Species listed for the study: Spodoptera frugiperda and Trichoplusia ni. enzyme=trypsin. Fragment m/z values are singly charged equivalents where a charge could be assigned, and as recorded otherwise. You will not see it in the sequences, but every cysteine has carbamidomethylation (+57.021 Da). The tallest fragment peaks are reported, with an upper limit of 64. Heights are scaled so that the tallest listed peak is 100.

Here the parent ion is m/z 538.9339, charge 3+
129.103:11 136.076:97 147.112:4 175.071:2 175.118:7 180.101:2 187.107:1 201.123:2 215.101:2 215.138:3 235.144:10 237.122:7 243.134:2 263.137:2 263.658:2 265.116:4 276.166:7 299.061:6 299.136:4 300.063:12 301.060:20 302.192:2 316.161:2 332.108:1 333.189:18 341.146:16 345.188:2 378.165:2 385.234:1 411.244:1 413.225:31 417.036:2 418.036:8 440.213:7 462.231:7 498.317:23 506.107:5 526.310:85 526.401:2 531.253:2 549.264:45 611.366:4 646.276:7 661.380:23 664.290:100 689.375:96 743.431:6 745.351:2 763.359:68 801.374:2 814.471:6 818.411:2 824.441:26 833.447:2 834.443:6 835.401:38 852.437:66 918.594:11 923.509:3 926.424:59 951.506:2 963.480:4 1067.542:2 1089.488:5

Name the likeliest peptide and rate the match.
RGAQLYYVDSEGTR (99%)

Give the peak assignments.
136.076 immonium Y, 175.118 y1, 187.107 internal VD-CO, 215.101 internal VD, 235.144 internal YV-CO, 263.137 internal YV, 263.658 b5 2+, 276.166 y2, 316.161 y3-NH3, 332.108 internal DSE, 333.189 y3, 345.188 b6 2+, 378.165 internal YVD, 385.234 a4, 413.225 b4, 462.231 y4, 498.317 a5, 526.310 b5, 531.253 y5-H2O, 549.264 y5, 646.276 y6-H2O, 661.380 a6, 664.290 y6, 689.375 b6, 745.351 y7-H2O, 763.359 y7, 824.441 a7, 852.437 b7, 923.509 a8, 926.424 y8, 951.506 b8, 1089.488 y9